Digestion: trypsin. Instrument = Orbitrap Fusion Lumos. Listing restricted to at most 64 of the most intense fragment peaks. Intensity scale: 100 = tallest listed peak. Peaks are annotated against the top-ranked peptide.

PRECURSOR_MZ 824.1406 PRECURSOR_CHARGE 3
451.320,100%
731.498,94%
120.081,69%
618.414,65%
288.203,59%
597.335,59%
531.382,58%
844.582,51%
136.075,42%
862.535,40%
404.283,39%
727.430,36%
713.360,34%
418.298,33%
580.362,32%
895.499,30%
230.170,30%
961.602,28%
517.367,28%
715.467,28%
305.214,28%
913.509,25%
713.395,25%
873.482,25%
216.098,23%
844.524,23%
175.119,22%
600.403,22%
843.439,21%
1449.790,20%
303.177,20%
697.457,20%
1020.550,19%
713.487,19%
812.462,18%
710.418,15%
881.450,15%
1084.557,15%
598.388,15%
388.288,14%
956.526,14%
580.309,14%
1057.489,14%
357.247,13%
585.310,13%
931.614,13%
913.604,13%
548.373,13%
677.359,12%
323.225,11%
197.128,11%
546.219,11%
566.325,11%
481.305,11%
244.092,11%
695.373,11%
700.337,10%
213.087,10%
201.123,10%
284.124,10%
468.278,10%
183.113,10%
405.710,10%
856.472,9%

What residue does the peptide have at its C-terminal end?
Lysine [K].

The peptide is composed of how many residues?
Length: 16 residues.

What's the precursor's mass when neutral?
2469.400 Da, i.e. (m/z − 1.00728) × 3.

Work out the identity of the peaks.
y_1+ +K[TMTpro] = 451.320 | y_2+ +E = 580.362 | y_3+ +F = 727.430 | y_4+ +E = 856.472 | y_6+ +NN = 1084.557 | b_1+ +[TMTpro]-V = 404.283 | b_2+ +L = 517.367 | b_3+ +T = 618.414 | b_4+ +L = 731.498 | b_5+ +L = 844.582 | b_6+ +S = 931.614 | b_3-H2O+ = 600.403 | b_4-H2O+ = 713.487 | b_6-H2O+ = 913.604 | Imm-F = 120.081 | intact tag = 305.214

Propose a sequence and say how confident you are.
[TMTpro]-VLTLLSQIDVNNEFEK[TMTpro] [very strong]

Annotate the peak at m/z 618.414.
m/z 618.414 corresponds to b_3+, i.e. the first 3 residues (VLT), charge 1+.

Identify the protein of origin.
MKIAA0225 protein (Nup205, Q6ZQG1), residues 245 to 260.